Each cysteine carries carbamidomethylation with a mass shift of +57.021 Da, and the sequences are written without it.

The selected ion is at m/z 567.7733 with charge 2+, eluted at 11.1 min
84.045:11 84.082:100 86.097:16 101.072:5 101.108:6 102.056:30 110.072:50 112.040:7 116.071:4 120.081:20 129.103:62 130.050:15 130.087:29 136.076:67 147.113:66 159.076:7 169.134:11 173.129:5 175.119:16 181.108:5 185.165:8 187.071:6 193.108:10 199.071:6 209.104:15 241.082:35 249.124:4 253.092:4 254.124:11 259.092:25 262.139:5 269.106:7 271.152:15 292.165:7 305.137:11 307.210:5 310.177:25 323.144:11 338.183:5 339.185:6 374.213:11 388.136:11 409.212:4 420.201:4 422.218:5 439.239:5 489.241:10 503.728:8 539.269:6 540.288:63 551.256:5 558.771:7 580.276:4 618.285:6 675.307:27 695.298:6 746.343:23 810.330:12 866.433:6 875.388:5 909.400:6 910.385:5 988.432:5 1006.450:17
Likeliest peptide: KPVDDGNFDK
Confidence: fairly high, 90%
PTMs: none; Monoisotopic mass: 1133.5353 Da; Precursor error: -2.9 ppm; Matched intensity: 36%; Bonds covered: 8 of 9; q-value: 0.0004; Measured neutral mass: 1133.532 Da
Labelled peaks:
147.113  y1
262.139  y2
409.212  y3
580.276  y5
695.298  y6
810.330  y7
909.400  y8
1006.450  y9
503.728  y9²⁺
988.432  b9
129.103  y1-H2O
130.087  y1-NH3
307.210  b3-H2O
101.108  a1
558.771  prec-H2O²⁺
84.082  imm. K-NH3
120.081  imm. F

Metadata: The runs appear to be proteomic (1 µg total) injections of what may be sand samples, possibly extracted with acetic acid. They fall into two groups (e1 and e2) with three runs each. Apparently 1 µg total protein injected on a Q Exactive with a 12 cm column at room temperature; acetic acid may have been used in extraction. Cleavage enzyme: trypsin. Fragmented by HCD.